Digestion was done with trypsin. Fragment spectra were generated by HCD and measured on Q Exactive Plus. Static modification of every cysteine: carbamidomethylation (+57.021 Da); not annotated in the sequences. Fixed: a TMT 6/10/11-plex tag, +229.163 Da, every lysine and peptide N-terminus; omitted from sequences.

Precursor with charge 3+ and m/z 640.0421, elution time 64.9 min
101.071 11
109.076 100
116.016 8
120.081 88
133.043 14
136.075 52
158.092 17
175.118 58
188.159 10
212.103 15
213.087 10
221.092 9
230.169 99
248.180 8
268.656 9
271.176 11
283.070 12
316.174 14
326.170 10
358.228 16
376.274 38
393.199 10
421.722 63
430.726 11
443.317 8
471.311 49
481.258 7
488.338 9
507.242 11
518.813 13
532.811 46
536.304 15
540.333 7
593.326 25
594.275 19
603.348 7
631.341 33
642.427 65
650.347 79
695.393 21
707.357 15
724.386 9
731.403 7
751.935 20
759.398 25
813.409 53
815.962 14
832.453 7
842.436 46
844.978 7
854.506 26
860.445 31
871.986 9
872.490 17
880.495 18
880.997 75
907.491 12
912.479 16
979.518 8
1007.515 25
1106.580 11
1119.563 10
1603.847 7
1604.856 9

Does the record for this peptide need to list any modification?
Modified: yes (dioxidation on M1).

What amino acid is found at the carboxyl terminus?
Residue: arginine (R).

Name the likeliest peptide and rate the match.
M(diox)NSIKPDLIQLR
Match probability: 0.90
Alternative assignments: -

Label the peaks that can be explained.
immonium Q 101.07, y1-NH3 158.09, y1 175.12, whole tag 230.17, y2-NH3 271.18, internal PDL 326.17, b1 393.20, b2 507.24, b5²⁺ 532.81, b3 594.28, y5 642.43, b8²⁺ 695.39, b4 707.36, b9²⁺ 751.94, b10²⁺ 815.96, y7 854.51

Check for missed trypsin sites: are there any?
None.